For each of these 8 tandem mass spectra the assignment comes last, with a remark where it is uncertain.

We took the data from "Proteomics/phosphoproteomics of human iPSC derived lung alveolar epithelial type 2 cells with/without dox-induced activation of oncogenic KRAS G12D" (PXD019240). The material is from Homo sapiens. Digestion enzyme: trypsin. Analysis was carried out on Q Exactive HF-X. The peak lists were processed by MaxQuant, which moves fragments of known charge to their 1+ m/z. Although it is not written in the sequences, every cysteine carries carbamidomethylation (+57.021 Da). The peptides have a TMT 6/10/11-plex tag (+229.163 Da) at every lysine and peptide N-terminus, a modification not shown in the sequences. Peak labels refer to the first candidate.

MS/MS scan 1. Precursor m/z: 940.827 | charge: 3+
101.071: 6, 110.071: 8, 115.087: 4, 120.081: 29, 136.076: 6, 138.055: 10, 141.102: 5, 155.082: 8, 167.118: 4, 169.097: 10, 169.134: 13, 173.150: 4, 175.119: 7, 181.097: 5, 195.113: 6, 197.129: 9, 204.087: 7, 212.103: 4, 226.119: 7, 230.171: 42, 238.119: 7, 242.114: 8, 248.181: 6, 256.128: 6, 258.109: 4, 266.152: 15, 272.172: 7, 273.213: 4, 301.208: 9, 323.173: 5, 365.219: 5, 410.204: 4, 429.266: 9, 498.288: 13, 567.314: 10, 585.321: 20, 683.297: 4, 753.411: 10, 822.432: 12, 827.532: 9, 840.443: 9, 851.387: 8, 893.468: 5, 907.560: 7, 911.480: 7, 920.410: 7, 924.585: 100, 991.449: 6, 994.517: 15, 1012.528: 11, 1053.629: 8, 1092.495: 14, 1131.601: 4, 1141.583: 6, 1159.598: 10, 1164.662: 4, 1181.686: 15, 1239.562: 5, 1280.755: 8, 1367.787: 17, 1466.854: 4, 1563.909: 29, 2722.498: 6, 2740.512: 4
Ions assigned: 175.12 = y1+ +R | 272.17 = y2+ +P | 827.53 = y5+ +PTK | 924.59 = y6+ +P | 1053.63 = y7+ +E | 1181.69 = y8+ +Q | 1280.76 = y9+ +V | 1367.79 = y10+ +S | 1466.85 = y11+ +V | 1563.91 = y12+ +P | 301.21 = b1+ +A | 429.27 = b2+ +Q | 683.30 = b4+ +S(ph)S | 851.39 = b6+ +PA | 907.56 = y6-NH3+ | 1164.66 = y8-NH3+ | 498.29 = b3-H3PO4+ | 585.32 = b4-H3PO4+ | 753.41 = b6-H3PO4+ | 840.44 = b7-H3PO4+ | 920.41 = b7-H2O+ | 911.48 = b8-H3PO4+ | 991.45 = b8-H2O+ | 1012.53 = b9-H3PO4+ | 1092.50 = b9-H2O+ | 1159.60 = b10-H3PO4+ | 1239.56 = b10-H2O+ | 273.21 = a1+ | 141.10 = internal PA-CO | 167.12 = internal PP-CO | 169.10 = internal PA | 169.13 = internal PV-CO | 195.11 = internal PP | 197.13 = internal PV | 238.12 = internal SPA-H2O | 256.13 = internal SPA | 258.11 = internal QE | 101.07 = imm Q | 120.08 = imm F | 230.17 = tag ion
Peptide matches:
* AQS(ph)SPASATFPVSVQEPPTKPR - weak
* AQSS(ph)PASATFPVSVQEPPTKPR - very weak
Too few site-determining ions to place the modification firmly.
Protein's organism: Homo sapiens | Neutral mass: 2819.459 Da

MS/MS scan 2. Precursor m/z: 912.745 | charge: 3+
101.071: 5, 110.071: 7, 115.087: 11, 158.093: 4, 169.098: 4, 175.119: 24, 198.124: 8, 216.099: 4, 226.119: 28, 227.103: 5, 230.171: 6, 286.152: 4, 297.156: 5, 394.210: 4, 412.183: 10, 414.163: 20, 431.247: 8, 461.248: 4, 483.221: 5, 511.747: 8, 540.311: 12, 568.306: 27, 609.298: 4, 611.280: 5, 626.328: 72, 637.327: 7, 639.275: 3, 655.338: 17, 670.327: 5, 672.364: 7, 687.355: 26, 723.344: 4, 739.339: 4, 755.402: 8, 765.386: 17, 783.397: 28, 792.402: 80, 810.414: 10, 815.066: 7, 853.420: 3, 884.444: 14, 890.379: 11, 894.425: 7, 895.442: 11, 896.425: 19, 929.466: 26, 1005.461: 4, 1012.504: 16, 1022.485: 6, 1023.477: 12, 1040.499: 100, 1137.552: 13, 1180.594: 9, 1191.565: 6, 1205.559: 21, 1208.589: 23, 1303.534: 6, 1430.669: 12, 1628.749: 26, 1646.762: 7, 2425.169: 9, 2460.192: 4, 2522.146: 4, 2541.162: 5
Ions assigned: 175.12 = y1+ +R | 626.33 = y5+ | 890.38 = y7+ +PS(ph) | 1303.53 = y12+ | 431.25 = b3+ +GSG | 568.31 = b4+ +H | 655.34 = b5+ +S | 783.40 = b6+ +Q | 1040.50 = b8+ +EQ | 1137.55 = b9+ +P | 1208.59 = b10+ +A | 158.09 = y1-NH3+ | 286.15 = y2-H2O+ | 609.30 = y5-NH3+ | 792.40 = y7-H3PO4+ | 1205.56 = y12-H3PO4+ | 1430.67 = y14-H3PO4+ | 637.33 = b5-H2O+ | 765.39 = b6-H2O+ | 894.43 = b7-H2O+ | 1022.49 = b8-H2O+ | 1023.48 = b8-NH3+ | 511.75 = b8-H2O++ | 1191.57 = b10-NH3+ | 540.31 = a4+ | 755.40 = a6+ | 1012.50 = a8+ | 1180.59 = a10+ | 169.10 = internal PA | 198.12 = internal QP-CO | 216.10 = internal SQ | 226.12 = internal QP | 297.16 = internal QPA | 394.21 = internal QPAP | 414.16 = internal PSGGD | 483.22 = internal QEQP | 101.07 = imm Q | 110.07 = imm H | 230.17 = tag ion
Peptide matches:
* GSGHSQEQPAPQPSGGDPS(ph)PPQER - strong
Protein's organism: Homo sapiens | Neutral mass: 2735.213 Da

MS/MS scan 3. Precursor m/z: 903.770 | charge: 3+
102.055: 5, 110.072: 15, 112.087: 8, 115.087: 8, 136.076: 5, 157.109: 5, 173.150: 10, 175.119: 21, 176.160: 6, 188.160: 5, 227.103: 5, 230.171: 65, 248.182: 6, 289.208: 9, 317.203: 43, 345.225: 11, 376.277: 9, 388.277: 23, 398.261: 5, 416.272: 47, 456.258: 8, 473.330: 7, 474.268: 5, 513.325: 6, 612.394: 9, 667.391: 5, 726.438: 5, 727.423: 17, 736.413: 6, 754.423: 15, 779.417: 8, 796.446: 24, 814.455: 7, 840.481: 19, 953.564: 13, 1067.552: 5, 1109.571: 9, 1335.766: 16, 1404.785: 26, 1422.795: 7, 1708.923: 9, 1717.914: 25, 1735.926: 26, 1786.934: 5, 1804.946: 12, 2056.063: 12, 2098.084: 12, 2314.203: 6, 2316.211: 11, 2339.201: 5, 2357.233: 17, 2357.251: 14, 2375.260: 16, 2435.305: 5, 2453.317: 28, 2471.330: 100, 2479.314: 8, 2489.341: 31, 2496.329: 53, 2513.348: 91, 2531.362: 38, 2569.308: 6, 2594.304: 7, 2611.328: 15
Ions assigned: 175.12 = y1+ +R | 345.23 = y3+ +GL | 474.27 = y4+ +E | 727.42 = y6+ +PR | 317.20 = b1+ +S | 416.27 = b2+ +V | 513.33 = b3+ +P | 612.39 = b4+ +V | 726.44 = b5+ +N | 840.48 = b6+ +N | 953.56 = b7+ +L | 1335.77 = b10+ +PER | 157.11 = y1-H2O+ | 456.26 = y4-H2O+ | 796.45 = y7-H3PO4+ | 1109.57 = y10-H3PO4+ | 398.26 = b2-H2O+ | 1404.79 = b11-H3PO4+ | 1717.91 = b14-H3PO4+ | 289.21 = a1+ | 388.28 = a2+ | 102.06 = imm E | 112.09 = imm R-NH3 | 230.17 = tag ion
Peptide matches:
* SVPVNNLPERS(ph)PTDS(ph)PREGLR - moderate
* SVPVNNLPERSPT(ph)DS(ph)PREGLR - very weak
Too few site-determining ions to place the modification firmly.
Protein's organism: Homo sapiens | Neutral mass: 2708.288 Da

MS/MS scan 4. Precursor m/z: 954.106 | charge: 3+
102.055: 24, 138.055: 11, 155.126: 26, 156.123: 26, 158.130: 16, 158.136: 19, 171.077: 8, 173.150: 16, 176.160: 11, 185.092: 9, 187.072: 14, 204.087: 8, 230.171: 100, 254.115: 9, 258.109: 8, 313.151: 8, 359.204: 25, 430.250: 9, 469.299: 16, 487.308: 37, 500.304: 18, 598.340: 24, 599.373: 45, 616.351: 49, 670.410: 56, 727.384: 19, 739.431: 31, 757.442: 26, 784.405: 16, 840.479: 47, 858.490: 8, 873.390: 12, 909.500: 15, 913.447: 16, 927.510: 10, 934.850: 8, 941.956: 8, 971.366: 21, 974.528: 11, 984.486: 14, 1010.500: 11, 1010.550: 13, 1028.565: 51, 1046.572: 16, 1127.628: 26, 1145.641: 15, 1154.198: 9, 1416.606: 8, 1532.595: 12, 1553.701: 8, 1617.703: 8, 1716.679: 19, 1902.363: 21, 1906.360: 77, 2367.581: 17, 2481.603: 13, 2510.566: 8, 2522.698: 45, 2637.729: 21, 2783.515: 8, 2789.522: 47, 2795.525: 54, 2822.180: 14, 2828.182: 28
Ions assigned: 359.20 = y3+ +PSR | 971.37 = y8+ | 500.30 = b3+ +AQA | 599.37 = b4+ +V | 670.41 = b5+ +A | 757.44 = b6+ +S | 858.49 = b7+ +T | 1046.57 = b9+ +ST | 1145.64 = b10+ +V | 873.39 = y8-H3PO4+ | 1617.70 = y15-H3PO4+ | 739.43 = b6-H2O+ | 840.48 = b7-H2O+ | 927.51 = b8-H2O+ | 1028.57 = b9-H2O+ | 1127.63 = b10-H2O+ | 313.15 = internal PSQ | 230.17 = tag ion
Peptide matches:
* AQAVASTSTVPSPSQTM(ox)PSCTS(ph)PSR - moderate
* AQAVASTSTVPSPSQTM(ox)PSCT(ph)SPSR - very weak
* AQAVASTSTVPSPSQTM(ox)PS(ph)CTSPSR - very weak
Too few site-determining ions to place the modification firmly.
Protein's organism: Homo sapiens | Neutral mass: 2859.296 Da

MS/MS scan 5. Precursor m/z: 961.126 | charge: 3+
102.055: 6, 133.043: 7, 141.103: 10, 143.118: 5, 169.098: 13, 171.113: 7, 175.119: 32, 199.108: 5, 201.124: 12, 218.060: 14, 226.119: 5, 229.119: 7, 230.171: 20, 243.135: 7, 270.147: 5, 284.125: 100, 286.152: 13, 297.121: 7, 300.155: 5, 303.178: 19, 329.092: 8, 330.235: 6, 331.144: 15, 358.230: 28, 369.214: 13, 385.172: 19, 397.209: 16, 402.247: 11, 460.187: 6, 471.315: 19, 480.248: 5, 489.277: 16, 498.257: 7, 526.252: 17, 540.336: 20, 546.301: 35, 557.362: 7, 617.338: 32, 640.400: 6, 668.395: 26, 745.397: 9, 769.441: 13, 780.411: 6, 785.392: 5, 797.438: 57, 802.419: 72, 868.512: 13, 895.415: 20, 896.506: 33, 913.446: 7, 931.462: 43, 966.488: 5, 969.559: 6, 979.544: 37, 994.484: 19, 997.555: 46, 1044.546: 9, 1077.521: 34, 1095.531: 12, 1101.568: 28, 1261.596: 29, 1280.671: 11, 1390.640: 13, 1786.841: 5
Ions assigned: 175.12 = y1+ +R | 303.18 = y2+ +Q | 402.25 = y3+ +V | 489.28 = y4+ +S | 546.30 = y5+ +G | 617.34 = y6+ +A | 745.40 = y7+ +Q | 802.42 = y8+ +G | 931.46 = y9+ +E | 1044.55 = y10+ +L | 1101.57 = y11+ +G | 1261.60 = y12+ +C | 1390.64 = y13+ +E | 1786.84 = y17+ | 358.23 = b1+ +Q | 471.32 = b2+ +L | 895.42 = b5+ +S(ph)QE | 994.48 = b6+ +V | 1095.53 = b7+ +T | 286.15 = y2-NH3+ | 785.39 = y8-NH3+ | 913.45 = y9-H2O+ | 540.34 = b3-H3PO4+ | 668.40 = b4-H3PO4+ | 797.44 = b5-H3PO4+ | 896.51 = b6-H3PO4+ | 997.56 = b7-H3PO4+ | 1077.52 = b7-H2O+ | 1280.67 = b10-H3PO4+ | 330.24 = a1+ | 966.49 = a6+ | 141.10 = internal PA-CO | 143.12 = internal GL-CO | 169.10 = internal PA | 171.11 = internal GL | 199.11 = internal TP | 201.12 = internal VT | 218.06 = internal CG | 229.12 = internal EV | 243.14 = internal LE | 270.15 = internal TPA | 284.13 = internal PAD | 300.16 = internal ADL | 331.14 = internal CGL | 369.21 = internal VTPA | 385.17 = internal TPAD | 397.21 = internal PADL | 460.19 = internal LECG | 526.25 = internal PADLE | 102.06 = imm E | 133.04 = imm C(cam) | 230.17 = tag ion
Peptide matches:
* QLS(ph)QEVTPADLECGLEGQAGSVQR - very strong
Protein's organism: Homo sapiens | Neutral mass: 2880.356 Da

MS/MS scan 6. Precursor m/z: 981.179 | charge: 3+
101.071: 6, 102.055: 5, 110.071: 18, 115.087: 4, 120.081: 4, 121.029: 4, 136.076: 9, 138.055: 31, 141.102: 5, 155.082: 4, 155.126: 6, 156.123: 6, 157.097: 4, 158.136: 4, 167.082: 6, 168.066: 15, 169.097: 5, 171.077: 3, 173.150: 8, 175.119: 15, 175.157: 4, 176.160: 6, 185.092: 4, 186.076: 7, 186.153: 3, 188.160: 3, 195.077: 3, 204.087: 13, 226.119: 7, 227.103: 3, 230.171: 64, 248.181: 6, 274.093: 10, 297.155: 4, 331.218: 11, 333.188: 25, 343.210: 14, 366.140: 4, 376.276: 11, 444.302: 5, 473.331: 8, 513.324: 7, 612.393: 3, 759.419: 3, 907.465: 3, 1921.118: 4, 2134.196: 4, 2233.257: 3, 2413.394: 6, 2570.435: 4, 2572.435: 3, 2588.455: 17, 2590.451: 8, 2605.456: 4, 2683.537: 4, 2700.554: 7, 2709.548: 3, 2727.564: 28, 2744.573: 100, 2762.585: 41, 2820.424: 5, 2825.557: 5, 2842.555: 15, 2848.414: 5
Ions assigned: 175.12 = y1+ +R | 333.19 = y3+ +GT | 1921.12 = y14+ | 331.22 = b1+ +T | 444.30 = b2+ +I | 2134.20 = y17-H3PO4+ | 2233.26 = y18-H3PO4+ | 513.32 = b3-H3PO4+ | 612.39 = b4-H3PO4+ | 102.06 = imm E | 230.17 = tag ion
Peptide matches:
* TIS(ph)VSGS(ph)TAKETVTVGKDGTR - weak
* TIS(ph)VS(ph)GSTAKETVTVGKDGTR - very weak
* TIS(ph)VSGSTAKETVT(ph)VGKDGTR - very weak
* TIS(ph)VSGSTAKET(ph)VTVGKDGTR - very weak
Too few site-determining ions to place the modification firmly.
Protein's organism: Homo sapiens | Neutral mass: 2940.515 Da

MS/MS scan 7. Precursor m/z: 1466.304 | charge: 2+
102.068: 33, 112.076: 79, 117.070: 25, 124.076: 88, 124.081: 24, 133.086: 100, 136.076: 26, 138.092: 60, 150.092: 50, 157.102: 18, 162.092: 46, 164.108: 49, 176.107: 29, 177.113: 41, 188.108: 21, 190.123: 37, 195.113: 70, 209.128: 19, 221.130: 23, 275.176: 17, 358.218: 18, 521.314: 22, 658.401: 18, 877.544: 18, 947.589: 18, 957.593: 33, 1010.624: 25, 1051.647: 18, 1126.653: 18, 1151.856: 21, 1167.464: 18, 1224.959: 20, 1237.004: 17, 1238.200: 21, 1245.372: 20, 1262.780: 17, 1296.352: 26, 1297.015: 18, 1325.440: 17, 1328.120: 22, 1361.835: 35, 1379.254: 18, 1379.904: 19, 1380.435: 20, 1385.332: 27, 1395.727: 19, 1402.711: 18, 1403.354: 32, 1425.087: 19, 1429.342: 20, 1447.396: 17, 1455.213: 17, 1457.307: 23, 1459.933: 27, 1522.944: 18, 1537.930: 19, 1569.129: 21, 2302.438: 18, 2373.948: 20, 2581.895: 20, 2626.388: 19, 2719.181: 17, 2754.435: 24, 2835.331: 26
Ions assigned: 1010.62 = y7+ | 1262.78 = b10+ | 1361.84 = b11+ +V | 1457.31 = prec-H2O++ | 136.08 = imm Y
Peptide matches:
* HLLVFALAAPVM(ox)S(ph)M(ox)VTYLGLSK - very weak
* QLFSDEKNGQAAQAPSTPAKR - very weak
* HLLVFALAAPVM(ox)SM(ox)VTYLGLS(ph)K - very weak
Neutral mass: 2930.593 Da

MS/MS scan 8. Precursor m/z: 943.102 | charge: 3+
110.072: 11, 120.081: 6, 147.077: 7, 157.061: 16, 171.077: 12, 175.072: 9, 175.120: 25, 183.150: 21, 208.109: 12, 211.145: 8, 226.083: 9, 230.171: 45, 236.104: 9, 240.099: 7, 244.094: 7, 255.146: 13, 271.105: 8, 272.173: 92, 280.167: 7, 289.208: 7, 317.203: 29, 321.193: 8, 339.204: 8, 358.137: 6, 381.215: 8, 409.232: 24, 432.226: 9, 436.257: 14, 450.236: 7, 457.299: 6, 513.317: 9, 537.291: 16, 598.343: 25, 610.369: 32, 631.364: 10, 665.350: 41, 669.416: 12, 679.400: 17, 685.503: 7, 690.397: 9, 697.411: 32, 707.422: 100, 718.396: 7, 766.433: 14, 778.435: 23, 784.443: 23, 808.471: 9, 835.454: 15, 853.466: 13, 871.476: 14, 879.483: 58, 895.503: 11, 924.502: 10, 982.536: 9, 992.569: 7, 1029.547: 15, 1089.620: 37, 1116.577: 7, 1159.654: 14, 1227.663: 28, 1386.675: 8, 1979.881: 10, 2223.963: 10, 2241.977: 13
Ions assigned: 175.12 = y1+ +R | 272.17 = y2+ +P | 409.23 = y3+ +H | 537.29 = y4+ +Q | 665.35 = y5+ +Q | 778.44 = y6+ +I | 879.48 = y7+ +T | 992.57 = y8+ +I | 1089.62 = y9+ +P | 317.20 = b1+ +S | 598.34 = b4+ +PPS | 697.41 = b5+ +V | 784.44 = b6+ +S | 871.48 = b7+ +S | 1029.55 = b9+ +AS | 1116.58 = b10+ +S | 255.15 = y2-NH3+ | 679.40 = b5-H2O+ | 766.43 = b6-H2O+ | 853.47 = b7-H2O+ | 924.50 = b8-H2O+ | 1386.68 = b14-H3PO4+ | 289.21 = a1+ | 669.42 = a5+ | 147.08 = internal SS-CO | 157.06 = internal SS-H2O | 175.07 = internal SS | 183.15 = internal PI-CO | 211.15 = internal PI | 381.22 = internal PPSV | 110.07 = imm H | 230.17 = tag ion
Peptide matches:
* SPPSVSSASSGSGS(ph)SS(ph)PITIQQHPR - weak
* SPPSVSSASSGS(ph)GSSS(ph)PITIQQHPR - very weak
* SPPSVSSASSGSGSS(ph)S(ph)PITIQQHPR - very weak
Too few site-determining ions to place the modification firmly.
Protein's organism: Homo sapiens | Neutral mass: 2826.284 Da